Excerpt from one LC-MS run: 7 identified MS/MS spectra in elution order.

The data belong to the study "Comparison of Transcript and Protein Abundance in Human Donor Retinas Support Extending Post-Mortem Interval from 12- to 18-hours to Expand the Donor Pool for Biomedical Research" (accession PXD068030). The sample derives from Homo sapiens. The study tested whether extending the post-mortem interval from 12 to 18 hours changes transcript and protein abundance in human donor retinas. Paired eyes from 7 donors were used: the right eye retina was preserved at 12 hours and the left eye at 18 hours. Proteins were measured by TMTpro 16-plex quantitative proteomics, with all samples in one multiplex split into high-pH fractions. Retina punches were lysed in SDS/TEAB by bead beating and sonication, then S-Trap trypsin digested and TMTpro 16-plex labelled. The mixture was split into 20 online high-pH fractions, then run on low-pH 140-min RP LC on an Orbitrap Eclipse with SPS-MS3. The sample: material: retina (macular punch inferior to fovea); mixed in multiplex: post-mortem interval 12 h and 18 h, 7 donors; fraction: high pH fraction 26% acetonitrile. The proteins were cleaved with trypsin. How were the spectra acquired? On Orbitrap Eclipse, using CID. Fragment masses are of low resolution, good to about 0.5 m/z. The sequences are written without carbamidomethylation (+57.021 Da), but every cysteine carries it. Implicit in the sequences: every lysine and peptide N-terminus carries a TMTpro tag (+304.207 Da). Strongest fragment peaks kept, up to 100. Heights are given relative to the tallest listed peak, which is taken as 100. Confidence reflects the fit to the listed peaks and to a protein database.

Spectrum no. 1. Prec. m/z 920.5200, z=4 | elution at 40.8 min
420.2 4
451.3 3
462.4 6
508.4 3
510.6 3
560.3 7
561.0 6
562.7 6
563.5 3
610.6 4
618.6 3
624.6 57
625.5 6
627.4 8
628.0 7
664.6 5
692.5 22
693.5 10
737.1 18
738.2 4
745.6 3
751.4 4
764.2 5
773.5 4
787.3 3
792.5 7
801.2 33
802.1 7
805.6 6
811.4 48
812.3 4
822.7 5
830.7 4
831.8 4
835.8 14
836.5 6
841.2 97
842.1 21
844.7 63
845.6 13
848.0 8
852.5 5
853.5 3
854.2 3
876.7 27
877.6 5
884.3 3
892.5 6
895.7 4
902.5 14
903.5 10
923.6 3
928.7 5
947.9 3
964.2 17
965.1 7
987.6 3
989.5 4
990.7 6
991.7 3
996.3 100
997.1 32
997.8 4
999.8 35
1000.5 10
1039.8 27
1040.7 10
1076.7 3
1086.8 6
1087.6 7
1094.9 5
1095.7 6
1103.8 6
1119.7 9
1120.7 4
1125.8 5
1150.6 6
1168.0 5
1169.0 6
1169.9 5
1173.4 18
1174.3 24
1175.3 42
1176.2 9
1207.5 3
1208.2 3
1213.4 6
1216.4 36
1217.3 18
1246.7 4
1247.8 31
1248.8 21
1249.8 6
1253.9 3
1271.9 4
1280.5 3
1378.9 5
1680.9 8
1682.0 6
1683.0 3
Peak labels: 451.3 y1 +K, 508.4 y2 +G, 692.5 y4 +PS, 1253.9 y6 +EK, 627.4 y6++, 1680.9 y11, 841.2 y11++, 876.7 y12++ +A, 996.3 y15++ +PAA, 1039.8 y16++ +S, 1103.8 y17++ +Q, 1216.4 y19++ +PQ, 811.4 y19+++, 420.2 b1 +D, 852.5 b2 +K, 923.6 b3 +A, 1119.7 b5 +PV, 1247.8 b6 +Q, 624.6 b6++, 737.1 b8++ +PQ, 801.2 b9++ +Q, 844.7 b10++ +S, 928.7 b12++ +PA, 964.2 b13++ +A, 999.8 b14++ +A, 1213.4 b19++, 848.0 y20-H2O+++, 895.7 a3, 693.5 y4 13C, 853.5 b2 13C, 1120.7 b5 13C, 1248.8 b6 13C, 1682.0 y11 13C
Top candidate: DKAPVQPQQSPAAAPGGTDEKPSGK with an M+1 precursor (probable)

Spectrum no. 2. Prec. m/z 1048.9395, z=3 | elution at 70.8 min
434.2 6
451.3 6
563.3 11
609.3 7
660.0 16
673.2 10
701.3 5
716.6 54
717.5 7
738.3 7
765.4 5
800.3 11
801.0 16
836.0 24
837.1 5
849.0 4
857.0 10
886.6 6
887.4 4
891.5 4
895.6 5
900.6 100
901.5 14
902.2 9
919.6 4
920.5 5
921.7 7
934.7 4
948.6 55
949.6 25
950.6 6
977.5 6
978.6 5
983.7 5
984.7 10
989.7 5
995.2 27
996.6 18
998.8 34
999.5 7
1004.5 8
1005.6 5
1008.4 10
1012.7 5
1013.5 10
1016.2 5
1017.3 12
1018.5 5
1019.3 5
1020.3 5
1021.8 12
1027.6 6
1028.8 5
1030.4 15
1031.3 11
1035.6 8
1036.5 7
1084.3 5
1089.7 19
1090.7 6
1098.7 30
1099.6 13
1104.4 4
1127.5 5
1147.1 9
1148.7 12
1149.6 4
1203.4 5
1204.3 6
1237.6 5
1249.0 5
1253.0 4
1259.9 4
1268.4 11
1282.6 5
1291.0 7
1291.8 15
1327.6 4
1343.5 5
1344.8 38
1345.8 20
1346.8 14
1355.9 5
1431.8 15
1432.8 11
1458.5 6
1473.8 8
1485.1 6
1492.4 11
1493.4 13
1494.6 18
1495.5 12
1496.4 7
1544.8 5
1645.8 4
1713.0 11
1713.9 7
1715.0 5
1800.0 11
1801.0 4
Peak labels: 451.3 y1 +K, 609.3 y3 +GT, 948.6 y6 +PLE, 1035.6 y7 +S, 1148.7 y8 +L, 1344.8 y10 +PV, 673.2 y10++, 1473.8 y11 +E, 1544.8 y12 +A, 1713.0 y14 +PA, 857.0 y14++, 1355.9 y20++, 434.2 b1 +E, 563.3 b2 +E, 660.0 b6++, 1431.8 b7 +L, 716.6 b7++, 836.0 b10++ +PAA, 1800.0 b11 +E, 900.6 b11++, 998.8 b13++ +PV, 1098.7 b15++ +LS, 1147.1 b16++ +P, 1268.4 b18++ +LE, 1089.7 b15-H2O++, 949.6 y6 13C, 1036.5 y7 13C, 1149.6 y8 13C, 1345.8 y10 13C, 1432.8 b7 13C, 1713.9 y14 13C, 1801.0 b11 13C
Top candidate: EEPPKELPAAEPVLSPLEGTK with an M+1 precursor (confident)

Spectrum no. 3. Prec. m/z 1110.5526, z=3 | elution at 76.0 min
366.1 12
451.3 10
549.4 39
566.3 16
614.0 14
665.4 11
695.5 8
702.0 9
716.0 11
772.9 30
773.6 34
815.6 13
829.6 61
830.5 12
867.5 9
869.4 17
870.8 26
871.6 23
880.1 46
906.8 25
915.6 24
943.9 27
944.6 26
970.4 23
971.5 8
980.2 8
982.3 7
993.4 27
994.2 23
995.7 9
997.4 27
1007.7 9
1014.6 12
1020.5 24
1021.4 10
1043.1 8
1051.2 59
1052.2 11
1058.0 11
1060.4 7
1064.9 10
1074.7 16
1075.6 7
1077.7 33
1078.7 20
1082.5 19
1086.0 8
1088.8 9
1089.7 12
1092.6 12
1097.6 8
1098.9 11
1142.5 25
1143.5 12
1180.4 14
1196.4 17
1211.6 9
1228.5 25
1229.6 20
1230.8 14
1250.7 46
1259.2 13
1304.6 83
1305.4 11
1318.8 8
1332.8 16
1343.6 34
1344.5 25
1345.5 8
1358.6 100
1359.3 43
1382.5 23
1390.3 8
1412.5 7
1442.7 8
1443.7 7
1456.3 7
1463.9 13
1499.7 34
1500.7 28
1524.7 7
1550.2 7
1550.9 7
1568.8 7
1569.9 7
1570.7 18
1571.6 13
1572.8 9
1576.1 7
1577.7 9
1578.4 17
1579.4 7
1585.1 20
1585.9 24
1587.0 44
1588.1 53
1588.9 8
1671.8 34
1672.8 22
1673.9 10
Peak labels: 566.3 y5, 665.4 y6 +V, 869.4 y8 +GF, 970.4 y9 +T, 1228.5 y11 +EE, 1343.6 y12 +D, 1442.7 y13 +V, 1499.7 y14 +G, 1570.7 y15 +A, 1671.8 y16 +T, 1390.3 y23++, 1097.6 b4, 549.4 b4++, 614.0 b5++ +E, 716.0 b7++ +GF, 772.9 b8++ +N, 829.6 b9++ +I, 880.1 b10++ +T, 915.6 b11++ +A, 943.9 b12++ +G, 993.4 b13++ +V, 1051.2 b14++ +D, 1180.4 b16++ +EE, 1259.2 b18++ +TG, 1332.8 b19++ +F, 1382.5 b20++ +V, 1463.9 b21++ +Y, 1577.7 b24++ +GGN, 1082.5 y10-NH3, 1211.6 y11-NH3, 1568.8 b24-H2O++, 971.5 y9 13C, 1229.6 y11 13C, 1344.5 y12 13C, 1443.7 y13 13C, 1500.7 y14 13C, 1571.6 y15 13C, 1672.8 y16 13C
Top candidate: NMKDEGFNITAGVDEETGFVYGGNR with an M+1 precursor (confident)

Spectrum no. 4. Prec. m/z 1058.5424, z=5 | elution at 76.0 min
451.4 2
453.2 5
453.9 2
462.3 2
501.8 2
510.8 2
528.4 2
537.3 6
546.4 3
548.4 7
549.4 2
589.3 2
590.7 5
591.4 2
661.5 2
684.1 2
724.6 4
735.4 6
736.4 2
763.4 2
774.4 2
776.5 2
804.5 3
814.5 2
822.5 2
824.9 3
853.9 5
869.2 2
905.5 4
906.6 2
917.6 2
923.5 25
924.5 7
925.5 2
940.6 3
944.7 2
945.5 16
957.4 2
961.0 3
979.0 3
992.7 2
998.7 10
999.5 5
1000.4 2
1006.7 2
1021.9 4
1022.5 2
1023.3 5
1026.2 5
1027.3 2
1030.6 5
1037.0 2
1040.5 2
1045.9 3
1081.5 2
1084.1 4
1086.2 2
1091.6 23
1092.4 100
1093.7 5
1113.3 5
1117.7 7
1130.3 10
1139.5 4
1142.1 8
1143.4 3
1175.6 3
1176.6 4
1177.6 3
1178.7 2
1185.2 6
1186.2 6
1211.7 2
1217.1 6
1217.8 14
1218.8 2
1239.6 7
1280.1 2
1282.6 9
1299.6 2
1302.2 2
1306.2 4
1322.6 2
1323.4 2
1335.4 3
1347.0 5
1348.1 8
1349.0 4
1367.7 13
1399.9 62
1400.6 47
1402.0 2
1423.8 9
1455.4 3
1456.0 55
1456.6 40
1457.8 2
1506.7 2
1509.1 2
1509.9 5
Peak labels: 548.4 y2 +PK, 1142.1 y23+++, 1282.6 y26+++ +EYE, 1367.7 y29+++ +PSA, 1423.8 y31+++ +AP, 1456.0 y32+++ +P, 537.3 b2 +TM, 735.4 b4 +PT, 822.5 b5 +S, 923.5 b6 +T, 1091.6 b8 +PA, 804.5 b5-H2O, 905.5 b6-H2O, 1399.9 y30+++ or b24-H2O++, 549.4 y2 13C, 736.4 b4 13C, 906.6 b6-H2O 13C, 924.5 b6 13C
Top candidate: TMPTSTPAPPSAEYESSVSEDFLSSVDEENKADEAKPK with an M+1 precursor (confident)

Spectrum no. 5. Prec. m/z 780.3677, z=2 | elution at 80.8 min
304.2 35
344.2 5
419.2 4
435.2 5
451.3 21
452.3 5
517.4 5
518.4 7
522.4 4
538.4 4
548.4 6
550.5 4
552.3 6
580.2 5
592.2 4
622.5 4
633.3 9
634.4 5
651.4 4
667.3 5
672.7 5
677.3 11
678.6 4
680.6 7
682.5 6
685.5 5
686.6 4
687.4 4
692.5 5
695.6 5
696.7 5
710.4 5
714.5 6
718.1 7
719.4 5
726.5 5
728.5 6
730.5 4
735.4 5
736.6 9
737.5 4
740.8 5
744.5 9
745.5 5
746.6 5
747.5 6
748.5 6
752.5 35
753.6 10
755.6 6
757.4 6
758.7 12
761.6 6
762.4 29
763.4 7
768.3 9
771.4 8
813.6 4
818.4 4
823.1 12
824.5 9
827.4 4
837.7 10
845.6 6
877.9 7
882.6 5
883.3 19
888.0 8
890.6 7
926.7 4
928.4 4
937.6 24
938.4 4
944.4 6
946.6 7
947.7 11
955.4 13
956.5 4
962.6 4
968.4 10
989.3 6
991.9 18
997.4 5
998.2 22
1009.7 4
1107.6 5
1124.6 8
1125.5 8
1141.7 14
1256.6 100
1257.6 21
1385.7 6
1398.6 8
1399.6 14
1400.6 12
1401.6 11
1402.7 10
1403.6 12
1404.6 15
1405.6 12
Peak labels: 304.2 y2 +ER, 419.2 y3 +N[Deamidated], 883.3 y6 +FMW, 548.4 b2 +GW, 677.3 b3 +E, 824.5 b4 +F, 955.4 b5 +M, 1256.6 b7 +WN[Deamidated], 1385.7 b8 +E, 771.4 p-H2O++, 956.5 b5 13C, 1257.6 b7 13C
Top candidate: GWEFMWN[Deamidated]ER (confident)

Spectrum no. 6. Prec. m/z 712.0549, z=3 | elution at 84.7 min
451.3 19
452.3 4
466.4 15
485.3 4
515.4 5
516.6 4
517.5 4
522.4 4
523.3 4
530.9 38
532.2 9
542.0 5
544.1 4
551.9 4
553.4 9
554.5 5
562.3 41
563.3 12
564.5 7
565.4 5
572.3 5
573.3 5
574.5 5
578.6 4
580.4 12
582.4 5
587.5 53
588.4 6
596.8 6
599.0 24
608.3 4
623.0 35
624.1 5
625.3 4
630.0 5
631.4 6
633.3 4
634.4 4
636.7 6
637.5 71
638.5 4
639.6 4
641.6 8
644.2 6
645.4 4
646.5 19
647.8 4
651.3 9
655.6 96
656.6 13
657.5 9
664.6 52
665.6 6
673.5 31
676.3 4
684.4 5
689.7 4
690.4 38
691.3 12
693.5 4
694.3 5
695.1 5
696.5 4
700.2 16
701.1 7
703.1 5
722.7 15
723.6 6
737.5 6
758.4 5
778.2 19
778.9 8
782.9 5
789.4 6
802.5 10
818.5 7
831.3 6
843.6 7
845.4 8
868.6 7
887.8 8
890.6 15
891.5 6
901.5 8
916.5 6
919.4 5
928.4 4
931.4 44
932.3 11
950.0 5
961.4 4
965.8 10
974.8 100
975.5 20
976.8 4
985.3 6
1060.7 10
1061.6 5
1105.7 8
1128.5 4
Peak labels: 562.3 y5, 690.4 y6 +Q, 789.4 y7 +V, 890.6 y8 +T, 961.4 y9 +A, 532.2 b2 +LN, 818.5 b5 +ATN, 931.4 b6 +I, 1060.7 b7 +E, 530.9 b7++, 587.5 b8++ +L, 623.0 b9++ +A, 673.5 b10++ +T, 664.6 b10-H2O++, 778.2 b12-H2O++, 563.3 y5 13C, 691.3 y6 13C, 891.5 y8 13C, 932.3 b6 13C, 1061.6 b7 13C
Top candidate: LNATNIELATVQPGQNF (probable)

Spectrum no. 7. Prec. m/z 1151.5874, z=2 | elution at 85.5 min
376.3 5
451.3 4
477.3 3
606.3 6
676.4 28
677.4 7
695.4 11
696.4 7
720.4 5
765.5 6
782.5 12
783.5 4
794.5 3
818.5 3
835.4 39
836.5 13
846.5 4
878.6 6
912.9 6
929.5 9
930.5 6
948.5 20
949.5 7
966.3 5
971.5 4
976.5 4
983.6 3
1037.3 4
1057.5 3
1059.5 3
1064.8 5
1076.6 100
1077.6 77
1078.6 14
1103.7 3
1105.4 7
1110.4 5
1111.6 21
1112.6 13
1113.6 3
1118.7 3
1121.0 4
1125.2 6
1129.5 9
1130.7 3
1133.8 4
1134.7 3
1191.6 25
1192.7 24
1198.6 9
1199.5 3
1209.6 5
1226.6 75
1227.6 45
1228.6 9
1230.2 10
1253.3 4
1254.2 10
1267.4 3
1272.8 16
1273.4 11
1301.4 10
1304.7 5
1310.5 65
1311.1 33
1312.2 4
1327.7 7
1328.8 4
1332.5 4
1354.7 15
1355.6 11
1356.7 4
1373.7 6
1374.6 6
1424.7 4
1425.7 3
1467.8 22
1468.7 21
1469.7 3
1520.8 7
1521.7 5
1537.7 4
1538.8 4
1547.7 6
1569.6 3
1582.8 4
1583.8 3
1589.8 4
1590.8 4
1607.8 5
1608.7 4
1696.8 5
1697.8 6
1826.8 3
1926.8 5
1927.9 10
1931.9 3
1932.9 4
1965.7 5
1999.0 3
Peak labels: 695.4 y6, 782.5 y7 +S, 929.5 y8 +F, 1076.6 y9 +F, 1191.6 y10 +N[Deamidated], 1354.7 y11 +Y, 1467.8 y12 +I, 1582.8 y13 +D, 1696.8 y14 +N, 1926.8 y16 +TE, 376.3 b1 +A, 477.3 b2 +T, 606.3 b3 +E, 720.4 b4 +N, 835.4 b5 +D, 948.5 b6 +I, 1111.6 b7 +Y, 1226.6 b8 +N[Deamidated], 1373.7 b9 +F, 1520.8 b10 +F, 1607.8 b11 +S, 1931.9 b14 +PLN, 765.5 y7-NH3, 1059.5 y9-NH3, 818.5 b5-NH3, 1209.6 b8-NH3, 1589.8 b11-H2O, 1198.6 a8, 783.5 y7 13C, 836.5 b5 13C, 949.5 b6 13C, 1077.6 y9 13C, 1112.6 b7 13C, 1227.6 b8 13C, 1374.6 b9 13C, 1468.7 y12 13C, 1521.7 b10 13C, 1583.8 y13 13C, 1608.7 b11 13C, 1932.9 b14 13C
Top candidate: ATENDIYN[Deamidated]FFSPLNPVR (confident)